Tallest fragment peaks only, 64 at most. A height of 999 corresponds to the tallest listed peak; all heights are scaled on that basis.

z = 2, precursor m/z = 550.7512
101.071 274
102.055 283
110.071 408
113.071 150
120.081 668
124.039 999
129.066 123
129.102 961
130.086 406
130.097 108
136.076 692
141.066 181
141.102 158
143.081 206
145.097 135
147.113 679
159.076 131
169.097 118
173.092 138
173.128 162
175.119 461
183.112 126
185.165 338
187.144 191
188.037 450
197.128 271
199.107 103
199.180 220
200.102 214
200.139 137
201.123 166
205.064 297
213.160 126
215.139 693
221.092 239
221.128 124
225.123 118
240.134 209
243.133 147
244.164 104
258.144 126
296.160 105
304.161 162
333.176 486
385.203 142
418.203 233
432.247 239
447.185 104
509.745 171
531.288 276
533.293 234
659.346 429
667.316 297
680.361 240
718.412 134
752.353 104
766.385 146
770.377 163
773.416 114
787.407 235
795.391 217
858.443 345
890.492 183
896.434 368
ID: GM(+15.99)TDFTVGEK (prob. 99%)
Precursor mass error: +2.1 ppm; Bonds covered: 7 of 9; Protein match: Survival of motor neuron-related-splicing factor 30 (Spf30, Q95RI7); Residues: 229-238; Protein's organism: Drosophila melanogaster; Precursor neutral mass: 1099.488 Da
What each peak is:
ion	m/z
imm(E)	102.055
imm(F)	120.081
y1-H2O	129.102
y1-NH3	130.086
b2-CH4SO	141.066
y1	147.113
b2	205.064
y2-H2O	258.144
y3	333.176
y4	432.247
y5	533.293
y6	680.361
y7	795.391
y8	896.434

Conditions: The sample is from Drosophila melanogaster. Enzyme: trypsin. Setup: Q Exactive, HCD.